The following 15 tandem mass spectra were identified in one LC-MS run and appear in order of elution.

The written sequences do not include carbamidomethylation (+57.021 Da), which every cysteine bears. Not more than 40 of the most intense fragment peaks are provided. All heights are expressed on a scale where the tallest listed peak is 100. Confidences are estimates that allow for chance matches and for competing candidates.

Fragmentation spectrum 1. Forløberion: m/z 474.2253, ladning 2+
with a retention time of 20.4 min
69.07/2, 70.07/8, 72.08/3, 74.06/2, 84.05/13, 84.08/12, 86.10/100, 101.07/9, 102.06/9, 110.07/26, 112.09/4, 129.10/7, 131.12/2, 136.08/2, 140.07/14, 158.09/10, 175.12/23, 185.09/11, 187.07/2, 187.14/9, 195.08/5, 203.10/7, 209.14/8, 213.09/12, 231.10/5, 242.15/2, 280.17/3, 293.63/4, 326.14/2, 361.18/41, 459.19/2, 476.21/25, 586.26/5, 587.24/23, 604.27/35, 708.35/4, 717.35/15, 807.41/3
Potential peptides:
1. ETIQDGER, 0.99
Cleavages seen: 5 of 7
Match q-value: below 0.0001
Peak annotations: 74.06 [imm T], 84.05 [imm E-H2O], 86.10 [imm L/I], 101.07 [imm Q], 102.06 [a1], 112.09 [imm R-NH3], 175.12 [y1], 187.07 [int(GE)], 203.10 [a2], 213.09 [b2-H2O], 231.10 [b2], 242.15 [int(IQ)], 293.63 [y5-H2O++], 361.18 [y3], 459.19 [y4-NH3], 476.21 [y4], 586.26 [y5-H2O], 587.24 [y5-NH3], 604.27 [y5], 717.35 [y6]

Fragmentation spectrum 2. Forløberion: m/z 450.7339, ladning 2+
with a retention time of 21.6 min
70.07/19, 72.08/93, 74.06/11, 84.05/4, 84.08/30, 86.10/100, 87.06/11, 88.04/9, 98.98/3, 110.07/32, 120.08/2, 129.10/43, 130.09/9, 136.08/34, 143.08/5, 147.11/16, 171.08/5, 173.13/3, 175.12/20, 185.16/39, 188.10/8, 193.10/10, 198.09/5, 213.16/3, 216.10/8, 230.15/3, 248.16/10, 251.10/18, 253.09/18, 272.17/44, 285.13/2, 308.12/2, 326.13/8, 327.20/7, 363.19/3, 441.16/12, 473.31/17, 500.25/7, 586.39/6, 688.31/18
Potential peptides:
1. VIGMHDTK, 0.99
Cleavages seen: 5 of 7
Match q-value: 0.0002
Peak annotations: 72.08 [imm V], 74.06 [imm T], 84.08 [imm K-NH3], 86.10 [imm L/I], 88.04 [imm D], 110.07 [imm H], 129.10 [y1-H2O], 130.09 [y1-NH3], 147.11 [y1], 185.16 [a2], 213.16 [b2], 230.15 [y2-H2O], 248.16 [y2], 253.09 [int(HD)], 326.13 [int(GMH)], 363.19 [y3], 441.16 [int(GMHD)], 500.25 [y4], 688.31 [y6]

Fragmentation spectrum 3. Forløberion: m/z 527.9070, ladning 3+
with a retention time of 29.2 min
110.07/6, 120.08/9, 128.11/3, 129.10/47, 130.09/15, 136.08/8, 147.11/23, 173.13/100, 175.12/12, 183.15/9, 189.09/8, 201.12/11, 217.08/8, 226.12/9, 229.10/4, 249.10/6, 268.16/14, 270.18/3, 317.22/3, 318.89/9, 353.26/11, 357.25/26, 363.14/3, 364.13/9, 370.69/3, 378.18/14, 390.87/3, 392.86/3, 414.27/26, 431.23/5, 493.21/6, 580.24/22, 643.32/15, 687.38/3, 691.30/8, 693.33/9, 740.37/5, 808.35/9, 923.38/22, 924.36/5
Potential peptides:
1. SLSENKDDLSDCAK, 0.99
Cleavages seen: 8 of 13
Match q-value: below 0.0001
Peak annotations: 129.10 [y1-H2O], 130.09 [y1-NH3], 147.11 [y1], 173.13 [a2], 189.09 [int(SE-CO)], 201.12 [b2], 217.08 [int(SE)], 378.18 [y3], 493.21 [y4], 580.24 [y5], 691.30 [y12++], 693.33 [y6], 808.35 [y7], 923.38 [y8]

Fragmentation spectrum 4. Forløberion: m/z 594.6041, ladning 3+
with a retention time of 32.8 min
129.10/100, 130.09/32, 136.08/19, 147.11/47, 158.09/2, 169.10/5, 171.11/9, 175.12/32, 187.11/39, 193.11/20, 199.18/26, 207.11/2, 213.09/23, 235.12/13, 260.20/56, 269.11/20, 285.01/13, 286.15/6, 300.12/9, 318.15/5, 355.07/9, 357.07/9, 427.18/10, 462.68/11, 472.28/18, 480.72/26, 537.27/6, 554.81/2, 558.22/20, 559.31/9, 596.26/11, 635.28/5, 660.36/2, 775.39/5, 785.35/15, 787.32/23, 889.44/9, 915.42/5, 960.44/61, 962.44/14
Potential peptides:
1. TPHMSAMHNDTSPDLK, 0.90
Cleavages seen: 7 of 15
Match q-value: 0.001
Peak annotations: 129.10 [y1-H2O], 130.09 [y1-NH3], 147.11 [y1], 171.11 [a2], 260.20 [y2], 318.15 [b3-H2O], 427.18 [int(HMSA)], 472.28 [y4], 559.31 [y5], 660.36 [y6], 775.39 [y7], 889.44 [y8]

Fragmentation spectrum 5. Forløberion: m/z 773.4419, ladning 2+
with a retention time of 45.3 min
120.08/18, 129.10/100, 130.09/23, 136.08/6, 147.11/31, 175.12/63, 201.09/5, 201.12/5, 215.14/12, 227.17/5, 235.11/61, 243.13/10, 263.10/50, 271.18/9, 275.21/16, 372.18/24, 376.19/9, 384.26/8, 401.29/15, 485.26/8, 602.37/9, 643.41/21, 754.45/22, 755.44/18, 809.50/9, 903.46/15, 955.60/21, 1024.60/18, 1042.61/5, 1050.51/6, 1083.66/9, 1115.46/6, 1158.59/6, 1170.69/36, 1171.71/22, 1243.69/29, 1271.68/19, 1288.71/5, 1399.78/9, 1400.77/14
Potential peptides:
1. DFLSQGVRPSALKK, 0.99
Cleavages seen: 8 of 13
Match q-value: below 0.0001
Peak annotations: 120.08 [imm F], 129.10 [y1-H2O], 130.09 [y1-NH3], 147.11 [y1], 201.12 [int(LS)], 235.11 [a2], 263.10 [b2], 275.21 [y2], 376.19 [b3], 643.41 [y6], 903.46 [b8], 955.60 [y9], 1083.66 [y10], 1158.59 [b11], 1170.69 [y11], 1243.69 [a12], 1271.68 [b12], 1399.78 [b13]

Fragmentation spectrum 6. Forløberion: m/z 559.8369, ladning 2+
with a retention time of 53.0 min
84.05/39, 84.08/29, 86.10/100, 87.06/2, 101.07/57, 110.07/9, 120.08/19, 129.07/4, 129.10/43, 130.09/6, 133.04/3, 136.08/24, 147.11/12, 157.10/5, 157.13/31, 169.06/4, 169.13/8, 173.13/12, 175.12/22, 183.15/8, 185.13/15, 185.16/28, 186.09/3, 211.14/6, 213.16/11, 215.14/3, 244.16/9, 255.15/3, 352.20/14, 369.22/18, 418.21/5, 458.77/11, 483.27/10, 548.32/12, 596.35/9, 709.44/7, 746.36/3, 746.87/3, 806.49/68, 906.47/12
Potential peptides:
1. ALQPLLNPPR, 0.99
Cleavages seen: 7 of 9
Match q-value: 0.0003
Peak annotations: 84.05 [imm Q-NH3], 86.10 [imm L/I], 87.06 [imm N], 101.07 [imm Q], 157.13 [a2], 175.12 [y1], 183.15 [int(PL-CO)], 185.13 [b2], 211.14 [int(PL)], 255.15 [y2-NH3], 352.20 [y3-NH3], 369.22 [y3], 483.27 [y4], 596.35 [y5], 709.44 [y6], 806.49 [y7]

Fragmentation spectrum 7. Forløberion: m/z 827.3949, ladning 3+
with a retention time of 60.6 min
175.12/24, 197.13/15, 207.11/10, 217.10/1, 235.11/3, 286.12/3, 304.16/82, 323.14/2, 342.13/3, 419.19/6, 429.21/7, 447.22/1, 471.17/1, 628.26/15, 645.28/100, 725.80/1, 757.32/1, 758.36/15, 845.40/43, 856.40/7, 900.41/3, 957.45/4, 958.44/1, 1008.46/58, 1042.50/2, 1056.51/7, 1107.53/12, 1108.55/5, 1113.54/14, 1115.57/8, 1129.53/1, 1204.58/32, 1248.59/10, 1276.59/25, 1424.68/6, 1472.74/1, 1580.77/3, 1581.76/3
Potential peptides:
1. FSSVVENHGVGYPVYSIPEDER, 0.99
Cleavages seen: 14 of 21
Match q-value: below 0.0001
Peak annotations: 175.12 [y1], 197.13 [int(PV)], 207.11 [a2], 217.10 [b2-H2O], 235.11 [b2], 304.16 [y2], 323.14 [y5++], 342.13 [int(PED)], 419.19 [y3], 447.22 [int(PVYS)], 471.17 [int(PEDE)], 628.26 [y5-NH3], 645.28 [y5], 758.36 [y6], 845.40 [y7], 900.41 [b8], 957.45 [b9], 1008.46 [y8], 1056.51 [b10], 1107.53 [y9], 1113.54 [b11], 1204.58 [y10], 1248.59 [a12], 1276.59 [b12], 1424.68 [y12], 1472.74 [b14], 1580.77 [y14]

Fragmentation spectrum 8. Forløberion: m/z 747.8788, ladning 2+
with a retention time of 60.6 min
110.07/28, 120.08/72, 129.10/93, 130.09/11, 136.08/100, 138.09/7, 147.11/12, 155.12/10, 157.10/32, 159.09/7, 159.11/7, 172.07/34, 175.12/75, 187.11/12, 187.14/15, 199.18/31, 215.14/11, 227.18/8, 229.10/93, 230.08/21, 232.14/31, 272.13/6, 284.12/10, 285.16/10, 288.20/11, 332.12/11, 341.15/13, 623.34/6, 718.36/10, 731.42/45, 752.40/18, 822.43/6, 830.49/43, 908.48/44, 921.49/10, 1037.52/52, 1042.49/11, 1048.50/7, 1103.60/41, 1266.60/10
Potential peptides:
1. GVDSVEGVEATLYR, 0.99
Cleavages seen: 7 of 13
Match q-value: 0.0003
Peak annotations: 129.10 [a2], 136.08 [imm Y], 157.10 [b2], 159.11 [int(SV-CO)], 175.12 [y1], 187.11 [int(SV)], 187.14 [int(TL-CO)], 215.14 [int(TL)], 272.13 [b3], 341.15 [b4-H2O], 623.34 [y5], 752.40 [y6], 908.48 [y8], 1037.52 [y9]

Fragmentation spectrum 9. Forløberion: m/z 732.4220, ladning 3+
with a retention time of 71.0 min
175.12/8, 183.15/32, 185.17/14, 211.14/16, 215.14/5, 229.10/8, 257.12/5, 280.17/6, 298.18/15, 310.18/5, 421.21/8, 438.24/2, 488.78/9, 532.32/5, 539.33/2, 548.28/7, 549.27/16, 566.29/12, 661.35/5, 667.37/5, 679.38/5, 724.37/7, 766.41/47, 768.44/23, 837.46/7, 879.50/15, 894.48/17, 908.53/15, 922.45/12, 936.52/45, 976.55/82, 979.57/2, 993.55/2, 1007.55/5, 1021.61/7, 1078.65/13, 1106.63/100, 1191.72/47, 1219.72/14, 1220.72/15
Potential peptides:
1. VLNAVRDPAIGIPLSIQQYK, 0.99
Cleavages seen: 10 of 19
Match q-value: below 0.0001
Peak annotations: 183.15 [int(IP-CO)], 185.17 [a2], 211.14 [int(IP)], 257.12 [int(QQ)], 280.17 [int(PLS-H2O)], 298.18 [int(PLS)], 310.18 [y2], 421.21 [y3-NH3], 438.24 [y3], 488.78 [y8++], 548.28 [y4-H2O], 549.27 [y4-NH3], 566.29 [y4], 667.37 [int(PLSIQQ)], 679.38 [y5], 766.41 [y6], 768.44 [b7], 879.50 [y7], 908.53 [a9], 936.52 [b9], 976.55 [y8], 1106.63 [b11], 1191.72 [a12], 1219.72 [b12], 1220.72 [b12 M+1]

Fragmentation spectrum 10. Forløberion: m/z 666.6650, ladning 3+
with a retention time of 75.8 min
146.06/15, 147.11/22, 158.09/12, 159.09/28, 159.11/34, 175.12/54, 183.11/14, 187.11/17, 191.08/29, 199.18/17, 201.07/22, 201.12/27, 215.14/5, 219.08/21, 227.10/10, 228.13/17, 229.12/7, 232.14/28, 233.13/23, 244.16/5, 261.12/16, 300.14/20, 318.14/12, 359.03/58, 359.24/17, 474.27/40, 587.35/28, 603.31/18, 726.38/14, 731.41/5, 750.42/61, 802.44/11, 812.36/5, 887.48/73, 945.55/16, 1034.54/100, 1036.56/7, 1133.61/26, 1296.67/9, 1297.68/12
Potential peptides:
1. MSVETGPYVFHYIIEGR, 0.99
Cleavages seen: 11 of 16
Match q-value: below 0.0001
Peak annotations: 158.09 [y1-NH3], 159.11 [int(SV-CO)], 175.12 [y1], 187.11 [int(SV)], 191.08 [a2], 201.07 [b2-H2O], 201.12 [int(VE-CO)], 219.08 [b2], 229.12 [int(VE)], 232.14 [y2], 233.13 [int(PY-CO)], 261.12 [int(PY)], 300.14 [b3-H2O], 318.14 [b3], 474.27 [y4], 587.35 [y5], 750.42 [y6], 887.48 [y7], 1034.54 [y8], 1133.61 [y9], 1296.67 [y10]

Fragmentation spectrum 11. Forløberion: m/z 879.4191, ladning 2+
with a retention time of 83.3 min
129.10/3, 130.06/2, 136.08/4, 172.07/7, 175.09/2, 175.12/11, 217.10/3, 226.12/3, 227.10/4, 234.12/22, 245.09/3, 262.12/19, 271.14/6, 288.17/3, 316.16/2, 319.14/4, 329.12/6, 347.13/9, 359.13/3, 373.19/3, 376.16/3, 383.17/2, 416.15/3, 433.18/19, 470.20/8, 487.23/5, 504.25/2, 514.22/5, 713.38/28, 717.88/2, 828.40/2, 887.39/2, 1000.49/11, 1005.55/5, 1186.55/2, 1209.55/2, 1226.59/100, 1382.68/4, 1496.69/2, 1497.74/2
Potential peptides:
1. NFNGVPETADMFFLR, 0.99
Cleavages seen: 8 of 14
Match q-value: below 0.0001
Peak annotations: 172.07 [int(NG)], 175.12 [y1], 227.10 [int(PE)], 234.12 [a2], 245.09 [b2-NH3], 262.12 [b2], 271.14 [int(NGV)], 319.14 [int(FNG)], 359.13 [b3-NH3], 376.16 [b3], 416.15 [b4-NH3], 433.18 [b4], 514.22 [int(PETAD)], 713.38 [y5], 828.40 [y6], 1000.49 [y8], 1209.55 [y10-NH3], 1226.59 [y10], 1382.68 [y12]

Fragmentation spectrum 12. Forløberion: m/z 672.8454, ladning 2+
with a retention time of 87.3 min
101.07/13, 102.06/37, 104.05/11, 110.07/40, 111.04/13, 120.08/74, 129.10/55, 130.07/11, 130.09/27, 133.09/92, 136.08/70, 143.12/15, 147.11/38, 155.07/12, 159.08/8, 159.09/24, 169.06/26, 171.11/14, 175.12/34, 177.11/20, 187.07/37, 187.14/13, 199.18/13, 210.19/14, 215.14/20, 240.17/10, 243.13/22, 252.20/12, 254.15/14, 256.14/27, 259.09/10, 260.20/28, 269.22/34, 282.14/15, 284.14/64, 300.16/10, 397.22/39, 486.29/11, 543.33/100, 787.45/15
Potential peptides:
1. EGLEEMLPWLK, 0.99
Cleavages seen: 6 of 10
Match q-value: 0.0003
Peak annotations: 102.06 [a1], 104.05 [imm M], 129.10 [y1-H2O], 130.09 [y1-NH3], 147.11 [y1], 159.08 [a2], 159.09 [imm W], 169.06 [b2-H2O], 187.07 [b2], 260.20 [y2], 282.14 [b3-H2O], 300.16 [b3], 397.22 [int(LPW)], 543.33 [y4], 787.45 [y6]

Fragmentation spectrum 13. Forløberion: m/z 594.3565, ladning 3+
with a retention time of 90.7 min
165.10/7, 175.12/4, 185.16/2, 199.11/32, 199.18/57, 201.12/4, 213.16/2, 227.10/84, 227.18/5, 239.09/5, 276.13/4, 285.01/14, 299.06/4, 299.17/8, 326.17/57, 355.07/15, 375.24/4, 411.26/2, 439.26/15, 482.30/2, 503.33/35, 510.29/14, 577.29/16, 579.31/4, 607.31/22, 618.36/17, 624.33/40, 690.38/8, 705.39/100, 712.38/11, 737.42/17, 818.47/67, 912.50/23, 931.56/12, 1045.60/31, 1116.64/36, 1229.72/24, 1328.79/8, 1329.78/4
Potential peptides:
1. IIPEVLANILSDSLRK, 0.99
Cleavages seen: 10 of 15
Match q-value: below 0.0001
Peak annotations: 185.16 [int(VL-CO)], 199.11 [int(PE-CO)], 199.18 [a2], 201.12 [int(LS)], 213.16 [int(VL)], 227.10 [int(PE)], 227.18 [b2], 299.17 [int(LAN)], 326.17 [int(PEV)], 439.26 [int(IPEV)], 503.33 [y4], 510.29 [int(PEVLA)], 618.36 [y5], 624.33 [int(PEVLAN)], 705.39 [y6], 818.47 [y7], 931.56 [y8], 1045.60 [y9], 1116.64 [y10], 1229.72 [y11], 1328.79 [y12]

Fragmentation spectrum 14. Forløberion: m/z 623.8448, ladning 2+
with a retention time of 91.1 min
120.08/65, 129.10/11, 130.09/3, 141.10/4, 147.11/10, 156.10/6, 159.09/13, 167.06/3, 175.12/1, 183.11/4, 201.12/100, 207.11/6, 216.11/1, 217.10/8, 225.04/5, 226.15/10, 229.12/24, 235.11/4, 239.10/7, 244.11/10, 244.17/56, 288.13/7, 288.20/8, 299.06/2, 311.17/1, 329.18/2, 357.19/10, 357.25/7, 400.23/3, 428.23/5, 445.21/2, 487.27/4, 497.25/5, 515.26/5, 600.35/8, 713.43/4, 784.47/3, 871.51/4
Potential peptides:
1. DIFSAIGWIPK, 0.99
Cleavages seen: 8 of 10
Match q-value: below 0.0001
Peak annotations: 120.08 [imm F], 129.10 [y1-H2O], 130.09 [y1-NH3], 147.11 [y1], 159.09 [imm W], 201.12 [a2], 207.11 [int(FS-CO)], 216.11 [int(GW-CO)], 217.10 [int(FS-H2O)], 226.15 [y2-H2O], 229.12 [b2], 235.11 [int(FS)], 244.11 [int(GW)], 244.17 [y2], 329.18 [int(SAIG)], 357.19 [int(IGW)], 357.25 [y3], 428.23 [int(AIGW)], 445.21 [b4-H2O], 600.35 [y5], 713.43 [y6], 784.47 [y7], 871.51 [y8]

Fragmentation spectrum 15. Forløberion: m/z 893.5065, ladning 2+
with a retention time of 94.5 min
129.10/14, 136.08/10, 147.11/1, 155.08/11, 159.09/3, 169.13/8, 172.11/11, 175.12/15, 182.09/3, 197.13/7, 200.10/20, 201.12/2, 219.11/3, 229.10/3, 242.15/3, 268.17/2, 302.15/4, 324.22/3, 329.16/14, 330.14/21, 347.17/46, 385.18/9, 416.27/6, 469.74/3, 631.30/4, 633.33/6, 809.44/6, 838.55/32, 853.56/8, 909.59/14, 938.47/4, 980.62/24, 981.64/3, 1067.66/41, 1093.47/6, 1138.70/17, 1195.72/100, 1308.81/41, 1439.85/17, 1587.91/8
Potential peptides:
1. QAFMLGASAAPLLVALGR, 0.99
Cleavages seen: 11 of 17
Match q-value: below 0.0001
Peak annotations: 172.11 [a2], 175.12 [y1], 182.09 [b2-H2O], 200.10 [b2], 219.11 [int(AF)], 242.15 [int(LGA)], 329.16 [b3-H2O], 330.14 [b3-NH3], 347.17 [b3], 416.27 [y4], 631.30 [b6-NH3], 838.55 [y8], 909.59 [y9], 980.62 [y10], 1067.66 [y11], 1138.70 [y12], 1195.72 [y13], 1308.81 [y14], 1439.85 [y15]

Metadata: Taxonomy: Arabidopsis thaliana. Conditions of this sample: strain: Col-0; material: roots; treatment: naphthyl acetic acid; dose: 5 µM; time: 3 days after treatment (17 days growth); medium: 0.3x Murashige and Skoog, 1% sucrose, liquid; extract: anti-GFP co-immunoprecipitation of crosslinked microsomes. The protease used was trypsin. MS instrument: Q Exactive.